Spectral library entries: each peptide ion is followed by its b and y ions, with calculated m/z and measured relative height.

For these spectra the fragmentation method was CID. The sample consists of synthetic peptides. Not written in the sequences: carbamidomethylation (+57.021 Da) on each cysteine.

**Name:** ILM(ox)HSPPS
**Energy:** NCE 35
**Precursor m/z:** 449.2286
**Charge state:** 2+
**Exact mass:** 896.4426
203.1026 (773) y(2)
227.1754 (396) b(2)
300.1554 (792) y(3)
336.1445 (19) y(6)^2
348.1809 (340) b(6)^2
374.2108 (151) b(3)
387.1874 (264) y(4)
392.6866 (377) y(7)^2
396.7073 (943) b(7)^2
511.2697 (113) b(4)
524.2463 (151) y(5)
598.3018 (490) b(5)
671.2817 (1000) y(6)
695.3545 (415) b(6)
784.3658 (170) y(7)
END

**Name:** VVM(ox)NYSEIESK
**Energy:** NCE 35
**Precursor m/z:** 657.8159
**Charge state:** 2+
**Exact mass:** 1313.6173
199.1441 (40) b(2)
234.1448 (110) y(2)
346.1795 (140) b(3)
346.6767 (20) y(6)^2
363.1874 (150) y(3)
460.2224 (50) b(4)
476.2715 (150) y(4)
558.7475 (1000) y(9)^2
605.3141 (110) y(5)
608.2817 (220) y(10)^2
623.2858 (250) b(5)
692.3461 (590) y(6)
710.3178 (30) b(6)
839.3604 (50) b(7)
855.4094 (170) y(7)
952.4445 (110) b(8)
969.4524 (470) y(8)
1081.4871 (90) b(9)
1116.4878 (480) y(9)
1168.5190 (20) b(10)
END

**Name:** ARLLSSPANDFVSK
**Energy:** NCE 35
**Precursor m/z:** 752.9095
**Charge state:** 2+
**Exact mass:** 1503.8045
228.1455 (40) b(2)
234.1448 (140) y(2)
333.2133 (120) y(3)
341.2296 (20) b(3)
390.6980 (10) y(7)^2
398.7374 (30) b(8)^2
439.2243 (10) y(8)^2
454.3136 (110) b(4)
455.7589 (50) b(9)^2
480.2816 (450) y(4)
482.7404 (20) y(9)^2
513.2723 (160) b(10)^2
526.2563 (10) y(10)^2
541.3456 (100) b(5)
582.7984 (20) y(11)^2
586.8066 (190) b(11)^2
595.3086 (110) y(5)
628.3777 (340) b(6)
636.3408 (50) b(12)^2
639.3405 (30) y(12)^2
679.8568 (100) b(13)^2
709.3515 (160) y(6)
717.3910 (60) y(13)^2
725.4304 (100) b(7)
780.3887 (30) y(7)
796.4676 (100) b(8)
877.4414 (270) y(8)
910.5105 (140) b(9)
964.4734 (130) y(9)
1025.5375 (1000) b(10)
1051.5055 (100) y(10)
1164.5895 (60) y(11)
1172.6058 (440) b(11)
1271.6743 (830) b(12)
1277.6736 (90) y(12)
1358.7063 (170) b(13)
END

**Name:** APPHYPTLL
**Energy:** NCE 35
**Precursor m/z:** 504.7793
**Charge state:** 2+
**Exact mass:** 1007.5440
169.0972 (60) b(2)
245.1860 (150) y(2)
346.2336 (20) y(3)
382.6899 (40) b(7)^2
403.2088 (480) b(4)
420.7343 (20) y(7)^2
439.2320 (1000) b(8)^2
443.2864 (370) y(4)
469.2607 (310) y(8)^2
566.2722 (380) b(5)
606.3497 (120) y(5)
663.3250 (40) b(6)
764.3726 (220) b(7)
840.4614 (450) y(7)
877.4567 (400) b(8)
END

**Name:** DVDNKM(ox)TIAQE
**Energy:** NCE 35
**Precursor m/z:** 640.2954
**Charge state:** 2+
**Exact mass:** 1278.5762
215.1026 (30) b(2)
276.1190 (110) y(2)
330.1296 (120) b(3)
347.1561 (290) y(3)
444.1725 (30) b(4)
460.2402 (90) y(4)
467.2209 (60) b(8)^2
502.7395 (90) b(9)^2
533.2477 (390) y(9)^2
561.2878 (120) y(5)
566.7688 (760) b(10)^2
572.2675 (30) b(5)
582.7819 (50) y(10)^2
708.3232 (40) y(6)
719.3029 (70) b(6)
820.3505 (110) b(7)
836.4182 (30) y(7)
933.4346 (1000) b(8)
950.4612 (20) y(8)
1004.4717 (360) b(9)
1065.4882 (120) y(9)
1132.5303 (10) b(10)
END

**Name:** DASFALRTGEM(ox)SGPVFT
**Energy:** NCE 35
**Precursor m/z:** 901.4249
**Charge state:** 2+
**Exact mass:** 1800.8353
267.1339 (20) y(2)
463.2551 (60) y(4)
492.2089 (20) b(5)
520.2766 (30) y(5)
605.2930 (40) b(6)
607.3086 (40) y(6)
670.3010 (40) b(13)^2
718.8274 (140) b(14)^2
754.3440 (260) y(7)
761.3940 (280) b(7)
764.8768 (20) y(14)^2
768.3616 (570) b(15)^2
808.3929 (20) y(15)^2
841.8958 (1000) b(16)^2
843.9114 (30) y(16)^2
862.4418 (100) b(8)
883.3866 (130) y(8)
919.4632 (60) b(9)
940.4081 (40) y(9)
1041.4557 (130) y(10)
1048.5059 (100) b(10)
1195.5413 (140) b(11)
1197.5569 (90) y(11)
1282.5732 (110) b(12)
1310.6409 (40) y(12)
1339.5947 (270) b(13)
1381.6780 (20) y(13)
1535.7158 (130) b(15)
END

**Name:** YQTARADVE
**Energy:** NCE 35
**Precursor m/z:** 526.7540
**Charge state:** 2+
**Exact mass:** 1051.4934
247.1288 (90) y(2)
292.1292 (410) b(2)
295.1506 (10) y(5)^2
310.6612 (20) b(5)^2
330.6692 (10) y(6)^2
346.1797 (20) b(6)^2
381.1931 (20) y(7)^2
393.1768 (60) b(3)
403.6932 (90) b(7)^2
433.1929 (90) y(4)
445.2223 (220) y(8)^2
453.2274 (400) b(8)^2
464.2140 (40) b(4)
589.2940 (50) y(5)
620.3151 (90) b(5)
660.3311 (150) y(6)
691.3522 (50) b(6)
761.3788 (1000) y(7)
806.3792 (200) b(7)
889.4374 (20) y(8)
905.4476 (360) b(8)
END

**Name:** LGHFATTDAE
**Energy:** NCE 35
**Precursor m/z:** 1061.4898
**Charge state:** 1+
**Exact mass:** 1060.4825
308.1717 (20) b(3)
455.2401 (60) b(4)
526.2772 (180) b(5)
536.2198 (30) y(5)
607.2570 (30) y(6)
627.3250 (160) b(6)
728.3726 (150) b(7)
754.3254 (60) y(7)
843.3995 (630) b(8)
891.3843 (470) y(8)
914.4366 (1000) b(9)
END